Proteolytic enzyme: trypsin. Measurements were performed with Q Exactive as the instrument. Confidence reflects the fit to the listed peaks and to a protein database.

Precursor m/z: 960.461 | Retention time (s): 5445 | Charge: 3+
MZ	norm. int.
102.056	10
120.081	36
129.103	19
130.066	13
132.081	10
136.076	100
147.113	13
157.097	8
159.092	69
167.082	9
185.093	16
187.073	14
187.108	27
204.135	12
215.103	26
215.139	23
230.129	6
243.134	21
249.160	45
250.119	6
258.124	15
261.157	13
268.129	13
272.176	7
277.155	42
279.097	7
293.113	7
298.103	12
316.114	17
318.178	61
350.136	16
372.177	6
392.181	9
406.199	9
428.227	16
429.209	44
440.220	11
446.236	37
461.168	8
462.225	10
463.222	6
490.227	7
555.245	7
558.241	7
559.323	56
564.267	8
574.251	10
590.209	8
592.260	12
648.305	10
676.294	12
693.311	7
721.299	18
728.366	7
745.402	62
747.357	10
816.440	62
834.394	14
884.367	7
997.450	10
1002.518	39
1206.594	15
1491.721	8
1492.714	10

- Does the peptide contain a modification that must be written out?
  No reportable modification.

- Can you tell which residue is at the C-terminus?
  Lysine, symbol K.

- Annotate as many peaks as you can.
  102.056 [imm. E], 120.081 [imm. F], 129.103 [y1-H2O], 136.076 [imm. Y], 147.113 [y1], 157.097 [int PS-CO], 159.092 [imm. W], 167.082 [int PS-H2O], 185.093 [int PS], 187.073 [int EG], 187.108 [y2-NH3], 204.135 [y2], 215.139 [a2], 230.129 [int WA-CO], 243.134 [b2], 249.160 [int YI-CO], 258.124 [int WA], 261.157 [y3], 277.155 [int YI], 279.097 [int YD], 293.113 [int EY], 298.103 [int EEG-H2O], 316.114 [int EEG], 318.178 [y4], 350.136 [int GEY], 372.177 [b3], 392.181 [int IYD], 406.199 [int EYI], 428.227 [int WLQ], 429.209 [y5-NH3], 440.220 [int YIY], 446.236 [y5], 463.222 [int GEYI], 490.227 [int PSTGF], 555.245 [int YIYD], 558.241 [b5], 559.323 [y6], 693.311 [a6], 721.299 [b6], 728.366 [y7-NH3], 745.402 [y7], 816.440 [y8], 834.394 [b7], 997.450 [b8], 1002.518 [y9], 1206.594 [y11], 1491.721 [y14], 1492.714 [y14 iso1]

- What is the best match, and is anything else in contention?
  LEEGEYIYIYDPSTGFWAWLQGGGK [firm, 99%]

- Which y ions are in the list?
  y1, y2, y3, y4, y5, y6, y7, y8, y9, y11 and y14.

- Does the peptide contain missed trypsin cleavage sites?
  None present.